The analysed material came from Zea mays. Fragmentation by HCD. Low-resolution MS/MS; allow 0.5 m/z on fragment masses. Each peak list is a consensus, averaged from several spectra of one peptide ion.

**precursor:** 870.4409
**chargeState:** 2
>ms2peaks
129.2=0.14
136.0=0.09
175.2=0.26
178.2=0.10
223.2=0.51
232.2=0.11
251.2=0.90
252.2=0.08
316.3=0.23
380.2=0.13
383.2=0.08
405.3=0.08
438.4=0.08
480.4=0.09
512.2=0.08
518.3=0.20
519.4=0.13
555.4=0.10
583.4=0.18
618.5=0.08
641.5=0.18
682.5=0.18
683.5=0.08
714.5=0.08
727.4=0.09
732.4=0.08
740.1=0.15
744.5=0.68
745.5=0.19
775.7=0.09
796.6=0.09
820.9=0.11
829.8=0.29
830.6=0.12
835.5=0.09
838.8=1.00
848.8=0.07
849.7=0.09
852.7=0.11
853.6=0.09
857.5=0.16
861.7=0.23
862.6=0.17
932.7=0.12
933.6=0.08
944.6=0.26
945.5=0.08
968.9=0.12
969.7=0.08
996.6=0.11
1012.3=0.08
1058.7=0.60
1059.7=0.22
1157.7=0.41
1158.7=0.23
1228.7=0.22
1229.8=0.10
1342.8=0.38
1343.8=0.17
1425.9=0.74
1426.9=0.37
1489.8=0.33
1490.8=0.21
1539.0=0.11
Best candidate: HLM[Oxidation]NAVNSLPELTER [firm, 99%]
Modifications: oxidation on M3
Theoretical neutral mass: 1738.8672 Da
Order not fixed by the main ion series: H1-L2, P10-E11, T13-E14
Peak labels: 251.2: b2 | 744.5: y6 | 1058.7: y9 | 223.2: a2 | 1157.7: y10 | 1342.8: y12 | 1489.8: y13 | 944.6: y8 | 175.2: y1 | 1158.7: y10 M+1 | 861.7: precursor-H2O++ | 1059.7: y9 M+1 | 1228.7: y11 | 1490.8: y13 M+1 | 518.3: y4 | 583.4: b5 | 682.5: b6 | 1343.8: y12 M+1 | 857.5: y7 | 380.2: b3-H2O | 996.6: b9 | 1229.8: y11 M+1 | 555.4: a5 | 727.4: y6-NH3 | 796.6: b7 | 405.3: y3 | 945.5: y8 M+1 | 683.5: b6 M+1 | 512.2: b4